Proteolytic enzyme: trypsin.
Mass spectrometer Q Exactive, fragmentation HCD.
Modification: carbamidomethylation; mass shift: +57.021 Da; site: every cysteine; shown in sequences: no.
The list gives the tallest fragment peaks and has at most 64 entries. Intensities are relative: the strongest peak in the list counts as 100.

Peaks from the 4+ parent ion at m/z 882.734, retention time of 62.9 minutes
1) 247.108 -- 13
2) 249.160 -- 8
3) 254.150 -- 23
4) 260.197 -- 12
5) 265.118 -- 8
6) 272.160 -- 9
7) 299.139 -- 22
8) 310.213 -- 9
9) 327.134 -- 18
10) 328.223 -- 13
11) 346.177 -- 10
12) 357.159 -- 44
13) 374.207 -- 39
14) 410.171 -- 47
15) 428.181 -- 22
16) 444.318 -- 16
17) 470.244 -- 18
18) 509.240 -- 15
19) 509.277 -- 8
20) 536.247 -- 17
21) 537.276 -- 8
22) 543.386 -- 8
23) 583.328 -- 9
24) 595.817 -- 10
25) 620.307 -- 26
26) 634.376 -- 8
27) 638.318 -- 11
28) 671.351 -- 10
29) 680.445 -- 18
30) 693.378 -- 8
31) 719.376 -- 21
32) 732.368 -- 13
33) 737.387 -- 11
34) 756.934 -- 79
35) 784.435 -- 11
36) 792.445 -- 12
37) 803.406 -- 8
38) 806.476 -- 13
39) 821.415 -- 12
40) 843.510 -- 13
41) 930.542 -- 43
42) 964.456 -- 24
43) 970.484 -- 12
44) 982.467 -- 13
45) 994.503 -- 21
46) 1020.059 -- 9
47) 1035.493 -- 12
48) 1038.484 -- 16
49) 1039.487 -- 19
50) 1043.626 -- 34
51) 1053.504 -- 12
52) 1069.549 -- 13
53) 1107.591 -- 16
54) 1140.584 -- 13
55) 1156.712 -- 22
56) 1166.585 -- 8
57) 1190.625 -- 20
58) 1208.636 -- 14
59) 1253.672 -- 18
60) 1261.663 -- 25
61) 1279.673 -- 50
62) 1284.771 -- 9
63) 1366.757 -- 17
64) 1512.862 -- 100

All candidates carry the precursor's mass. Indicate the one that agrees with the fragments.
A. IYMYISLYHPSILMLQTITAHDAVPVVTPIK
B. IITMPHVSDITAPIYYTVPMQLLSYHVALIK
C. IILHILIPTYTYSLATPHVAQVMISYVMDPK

B.

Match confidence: confident, 99%
Matched peaks:
260.20 y2
444.32 y4
543.39 y5
680.45 y6
843.51 y7
930.54 y8
1043.63 y9
1156.71 y10
1284.77 y11
1512.86 y13
756.93 y13 2+
806.48 y14 2+
1020.06 y17 2+
328.22 b3
693.38 b6
792.45 b7
994.50 b9
1107.59 b10
1208.64 b11
1279.67 b12
634.38 y11-NH3 2+
310.21 b3-H2O
1190.63 b11-H2O
595.82 b11-H2O 2+
1261.66 b12-H2O
247.11 internal YT-H2O
265.12 internal YT
299.14 internal YY-CO
327.13 internal YY
357.16 internal PMQ
374.21 internal PIY
410.17 internal YYT-H2O
428.18 internal YYT
470.24 internal PMQL
536.25 internal PHVSD
583.33 internal PMQLL
638.32 internal PIYYT
737.39 internal PIYYTV